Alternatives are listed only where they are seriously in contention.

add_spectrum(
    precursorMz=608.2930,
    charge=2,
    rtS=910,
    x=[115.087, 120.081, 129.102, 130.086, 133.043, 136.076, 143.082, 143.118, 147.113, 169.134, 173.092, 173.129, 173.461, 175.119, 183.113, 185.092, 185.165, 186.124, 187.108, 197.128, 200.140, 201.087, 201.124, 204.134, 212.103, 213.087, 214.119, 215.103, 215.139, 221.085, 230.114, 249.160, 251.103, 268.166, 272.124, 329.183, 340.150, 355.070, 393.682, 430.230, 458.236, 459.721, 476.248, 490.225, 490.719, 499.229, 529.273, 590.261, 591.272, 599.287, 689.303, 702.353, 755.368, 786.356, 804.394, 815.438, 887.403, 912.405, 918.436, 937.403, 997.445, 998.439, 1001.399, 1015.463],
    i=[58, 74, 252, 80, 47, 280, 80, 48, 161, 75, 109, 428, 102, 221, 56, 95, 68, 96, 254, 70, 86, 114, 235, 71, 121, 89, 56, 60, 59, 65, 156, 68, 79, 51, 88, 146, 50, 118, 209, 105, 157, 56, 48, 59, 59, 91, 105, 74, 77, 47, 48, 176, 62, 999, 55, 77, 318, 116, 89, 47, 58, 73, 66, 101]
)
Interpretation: SLQTPC[+57.0215]APADR - 99%
Molecular formula: C49H82N16O18S
Precursor mass error: +0.1 ppm
Matched intensity: 48%
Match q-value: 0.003
Measured neutral mass: 1214.571 Da
Annotation: 786.356 = y7+, 173.129 = a2+, 887.403 = y8+, 201.124 = b2+, 175.119 = y1+, 393.682 = y7++, 458.236 = y4+, 230.114 = internal QT, 329.183 = b3+, 212.103 = internal QT-H2O, 430.230 = b4+, 529.273 = y5+, 1015.463 = y9+, 499.229 = y9-H2O++, 998.439 = y9-NH3+, 997.445 = y9-H2O+, 183.113 = b2-H2O+, 689.303 = y6+, 599.287 = precursor-H2O++, 133.043 = Imm-C(cam)

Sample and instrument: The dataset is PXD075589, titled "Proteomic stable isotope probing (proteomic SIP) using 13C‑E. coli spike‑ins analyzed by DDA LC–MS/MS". Sample details: organism: mouse gut microbiome with Escherichia coli spike-in; material: feces peptides spiked with E. coli peptides; treatment: 13C-labeled E. coli peptide spike-in; dose: 2 atom% 13C. The digesting enzyme was trypsin. Instrument: Orbitrap Fusion (fragmentation by HCD).